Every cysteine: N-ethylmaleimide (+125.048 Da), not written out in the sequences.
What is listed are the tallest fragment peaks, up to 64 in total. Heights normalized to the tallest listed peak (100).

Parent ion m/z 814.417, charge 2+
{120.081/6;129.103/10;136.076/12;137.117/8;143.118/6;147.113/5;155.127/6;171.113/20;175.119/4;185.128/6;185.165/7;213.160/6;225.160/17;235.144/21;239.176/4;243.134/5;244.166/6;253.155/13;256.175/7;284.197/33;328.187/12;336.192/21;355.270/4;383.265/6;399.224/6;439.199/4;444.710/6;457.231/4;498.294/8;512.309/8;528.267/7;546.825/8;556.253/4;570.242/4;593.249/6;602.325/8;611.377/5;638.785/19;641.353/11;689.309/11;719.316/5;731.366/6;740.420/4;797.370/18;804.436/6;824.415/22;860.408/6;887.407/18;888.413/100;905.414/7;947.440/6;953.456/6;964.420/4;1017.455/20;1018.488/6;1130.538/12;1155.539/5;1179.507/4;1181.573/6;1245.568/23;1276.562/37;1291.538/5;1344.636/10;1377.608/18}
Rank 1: AVLVDLEPGTM[Oxidation]DSVR[Label:13C(6)15N(4)] (good, 95%)
Mods: oxidation on M11 and a heavy SILAC label on R15 | Molecular formula: C62[13C]6H116N14[15N]4O25S | Calculated mass: 1626.8162 Da | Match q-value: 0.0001 | Order taken from the database: A1-V2, P8-S13
Interpreted peaks: 143.118 -> a2; 171.113 -> b2; 185.128 -> y1; 284.197 -> b3; 328.187 -> internal-LVD; 355.270 -> a4; 383.265 -> b4; 444.710 -> y8++; 457.231 -> internal-VDLE; 498.294 -> b5; 611.377 -> b6; 740.420 -> b7; 824.415 -> y8-CH4SO; 888.413 -> y8; 953.456 -> y9-CH4SO; 1017.455 -> y9; 1130.538 -> y10; 1181.573 -> y11-CH4SO; 1245.568 -> y11; 1344.636 -> b13

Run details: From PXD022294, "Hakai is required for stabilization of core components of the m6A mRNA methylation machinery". The analysed material came from Drosophila melanogaster. The study asks how the E3 ubiquitin ligase Hakai contributes to the m6A mRNA methyltransferase complex in Drosophila S2R+ cells. Proteome analyses compared Hakai-depleted cells with lacZ dsRNA control cells using SILAC forward and reverse label swaps, and label-free proteomes were acquired for control knockdowns. Recorded for this sample: strain: S2R+; material: cells; silac mix: Hakai knockdown (heavy) vs lacZ control knockdown (light), forward. The proteins had been digested by trypsin. Spectra were recorded on Q Exactive Plus using HCD fragmentation.